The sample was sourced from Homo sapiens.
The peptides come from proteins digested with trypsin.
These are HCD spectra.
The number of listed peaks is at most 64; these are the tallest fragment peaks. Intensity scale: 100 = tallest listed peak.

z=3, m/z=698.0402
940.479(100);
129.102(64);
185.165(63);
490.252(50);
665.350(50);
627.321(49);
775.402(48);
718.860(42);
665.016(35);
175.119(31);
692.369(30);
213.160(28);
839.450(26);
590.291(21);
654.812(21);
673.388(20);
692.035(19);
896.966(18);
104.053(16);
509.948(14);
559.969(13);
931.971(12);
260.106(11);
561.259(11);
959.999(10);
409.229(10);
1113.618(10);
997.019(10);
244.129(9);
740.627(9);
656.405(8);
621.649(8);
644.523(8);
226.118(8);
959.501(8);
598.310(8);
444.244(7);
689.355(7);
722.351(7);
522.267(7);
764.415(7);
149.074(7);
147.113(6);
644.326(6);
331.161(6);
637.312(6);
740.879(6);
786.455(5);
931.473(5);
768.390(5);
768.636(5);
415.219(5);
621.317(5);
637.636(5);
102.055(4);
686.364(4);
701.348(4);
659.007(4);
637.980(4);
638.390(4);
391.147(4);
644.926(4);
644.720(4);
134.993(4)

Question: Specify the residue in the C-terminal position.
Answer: R, that is, arginine.

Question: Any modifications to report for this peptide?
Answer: No reportable modification.

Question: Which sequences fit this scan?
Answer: VLSDKLKEAETRAEFAER
Confidence: near certain
Could also be: none

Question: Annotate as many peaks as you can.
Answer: 940.479 is y(16) 2+; 185.165 is a(2); 490.252 is y(8) 2+; 665.350 is y(17) 3+ iso1; 627.321 is y(16) 3+; 775.402 is y(13) 2+; 718.860 is y(12) 2+; 665.016 is y(17) 3+; 175.119 is y(1); 692.369 is precursor-NH3 3+; 213.160 is b(2); 839.450 is y(14) 2+; 590.291 is y(10) 2+; 654.812 is y(11) 2+; 692.035 is precursor-H2O 3+; 896.966 is y(15) 2+; 931.971 is y(16)-NH3 2+; 959.999 is b(17) 2+ iso1; 1113.618 is b(10); 997.019 is y(17) 2+; 244.129 is int(DK); 959.501 is b(17) 2+; 598.310 is y(15) 3+; 444.244 is int(LSDK); 722.351 is y(6); 522.267 is y(4); 331.161 is int(SDK); 931.473 is y(16)-H2O 2+; 415.219 is b(4); 102.055 is immonium E; 638.390 is b(6)-H2O